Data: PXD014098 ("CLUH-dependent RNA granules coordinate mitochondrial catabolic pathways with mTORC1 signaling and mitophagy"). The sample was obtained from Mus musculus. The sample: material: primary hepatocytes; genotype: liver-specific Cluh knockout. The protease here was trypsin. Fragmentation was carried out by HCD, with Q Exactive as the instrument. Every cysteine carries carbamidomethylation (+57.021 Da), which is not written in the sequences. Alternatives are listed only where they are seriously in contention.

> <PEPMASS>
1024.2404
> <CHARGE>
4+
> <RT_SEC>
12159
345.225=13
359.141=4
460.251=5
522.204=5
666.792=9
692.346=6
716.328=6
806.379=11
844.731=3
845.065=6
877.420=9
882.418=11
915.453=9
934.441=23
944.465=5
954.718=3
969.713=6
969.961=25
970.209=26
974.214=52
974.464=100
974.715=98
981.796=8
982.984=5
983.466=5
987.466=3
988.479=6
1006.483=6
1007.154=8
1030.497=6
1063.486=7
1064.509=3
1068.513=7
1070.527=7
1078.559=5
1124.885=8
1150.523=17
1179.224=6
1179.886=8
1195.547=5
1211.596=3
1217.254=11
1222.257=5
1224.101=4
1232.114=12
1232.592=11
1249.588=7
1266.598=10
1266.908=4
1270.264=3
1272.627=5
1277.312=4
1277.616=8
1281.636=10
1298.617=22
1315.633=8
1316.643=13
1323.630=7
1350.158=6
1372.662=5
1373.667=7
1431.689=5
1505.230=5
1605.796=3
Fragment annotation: 345.225 (y3); 460.251 (y4); 692.346 (y6); 806.379 (y7); 877.420 (y8); 934.441 (y9); 1063.486 (y10); 1150.523 (y11); 1249.588 (y12); 982.984 (y18++); 1232.114 (y22++); 1281.636 (y23++); 1350.158 (y24++); 1431.689 (y25++); 1505.230 (y26++); 1070.527 (y28+++); 1124.885 (y29+++); 1179.224 (y30+++); 1217.254 (y31+++); 1298.617 (y33+++); 974.214 (y33++++); 974.464 (y18-NH3++); 1272.627 (y23-H2O++); 359.141 (int. PM(+15.99)N); 522.204 (int. PM(+15.99)NY)
Putative peptide: SLPM(+15.99)NYYTVFYHVQEQLPRDSFIVSEGANTMDIGR - 99%
Monoisotopic mass: 4092.9350 Da
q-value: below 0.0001
Protein: 2-hydroxyacyl-CoA lyase 1 (Hacl1, Q9QXE0)
Protein's organism: Mus musculus
Observed mass: 4092.932 Da